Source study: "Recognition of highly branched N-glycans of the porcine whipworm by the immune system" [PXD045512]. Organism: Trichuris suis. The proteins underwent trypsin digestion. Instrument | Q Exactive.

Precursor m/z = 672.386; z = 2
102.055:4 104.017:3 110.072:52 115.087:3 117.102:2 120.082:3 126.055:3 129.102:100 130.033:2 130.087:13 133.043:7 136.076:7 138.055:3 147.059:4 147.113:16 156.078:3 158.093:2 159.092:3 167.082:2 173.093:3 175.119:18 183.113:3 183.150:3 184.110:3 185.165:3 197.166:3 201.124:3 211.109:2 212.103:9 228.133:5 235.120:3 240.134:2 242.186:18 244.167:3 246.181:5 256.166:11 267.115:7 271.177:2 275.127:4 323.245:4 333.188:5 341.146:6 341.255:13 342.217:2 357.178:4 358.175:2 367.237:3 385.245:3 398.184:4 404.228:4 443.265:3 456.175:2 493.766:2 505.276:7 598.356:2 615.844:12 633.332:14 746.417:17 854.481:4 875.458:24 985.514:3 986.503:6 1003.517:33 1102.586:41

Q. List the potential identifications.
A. LKVQEIQTASAR (prob. 0.99)

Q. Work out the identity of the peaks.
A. immonium E 102.06; y(1)-NH3 158.09; y(1) 175.12; b(2) 242.19; b(3)-H2O 323.25; y(3) 333.19; b(3) 341.26; internal-VQE 357.18; y(4) 404.23; y(5) 505.28; b(5) 598.36; y(11)++ 615.84; y(6) 633.33; y(7) 746.42; y(8) 875.46; y(9)-H2O 985.51; y(9) 1003.52; y(10) 1102.59

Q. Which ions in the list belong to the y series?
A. y1, y3, y4, y5, y6, y7, y8, y9, y10 and y11.

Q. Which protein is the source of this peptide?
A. Intermediate filament tail domain protein (M513_03707, A0A085NGU4), residues 344 to 355.

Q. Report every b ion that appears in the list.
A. b2, b3 and b5.

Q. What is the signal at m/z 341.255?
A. The peak at m/z 341.255 is the ion b(3), which here means the first 3 residues (LKV), charge 1+.